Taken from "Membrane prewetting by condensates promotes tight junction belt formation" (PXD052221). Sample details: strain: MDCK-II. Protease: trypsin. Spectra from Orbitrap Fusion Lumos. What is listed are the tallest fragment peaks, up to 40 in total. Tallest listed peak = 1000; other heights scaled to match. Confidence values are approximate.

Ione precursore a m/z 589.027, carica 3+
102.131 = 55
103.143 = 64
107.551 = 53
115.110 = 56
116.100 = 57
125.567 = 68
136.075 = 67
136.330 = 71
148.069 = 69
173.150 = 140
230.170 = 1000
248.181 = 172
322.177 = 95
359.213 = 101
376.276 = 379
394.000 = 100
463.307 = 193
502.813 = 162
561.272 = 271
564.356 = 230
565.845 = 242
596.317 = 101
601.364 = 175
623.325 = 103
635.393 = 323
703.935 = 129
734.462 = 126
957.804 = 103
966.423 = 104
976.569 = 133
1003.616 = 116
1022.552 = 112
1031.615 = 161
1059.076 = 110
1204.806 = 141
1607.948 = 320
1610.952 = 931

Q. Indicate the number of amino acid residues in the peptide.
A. Residue count: 10.

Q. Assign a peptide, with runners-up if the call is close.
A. [+229.1629]-ESDK[+229.1629]LVATSK[+229.1629] (prob. 99%)

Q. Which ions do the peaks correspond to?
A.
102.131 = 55 [unknown]
103.143 = 64 [unknown]
107.551 = 53 [unknown]
115.110 = 56 [unknown]
116.100 = 57 [unknown]
125.567 = 68 [unknown]
136.075 = 67 [unknown]
136.330 = 71 [unknown]
148.069 = 69 [unknown]
173.150 = 140 [unknown]
230.170 = 1000 [tag ion]
248.181 = 172 [unknown]
322.177 = 95 [unknown]
359.213 = 101 [b1]
376.276 = 379 [y1]
394.000 = 100 [unknown]
463.307 = 193 [y2]
502.813 = 162 [unknown]
561.272 = 271 [b3]
564.356 = 230 [y3]
565.845 = 242 [b6²⁺]
596.317 = 101 [unknown]
601.364 = 175 [b7²⁺]
623.325 = 103 [unknown]
635.393 = 323 [y4]
703.935 = 129 [y9²⁺]
734.462 = 126 [y5]
957.804 = 103 [unknown]
966.423 = 104 [unknown]
976.569 = 133 [unknown]
1003.616 = 116 [a5]
1022.552 = 112 [unknown]
1031.615 = 161 [b5]
1059.076 = 110 [unknown]
1204.806 = 141 [y7]
1607.948 = 320 [unknown]
1610.952 = 931 [unknown]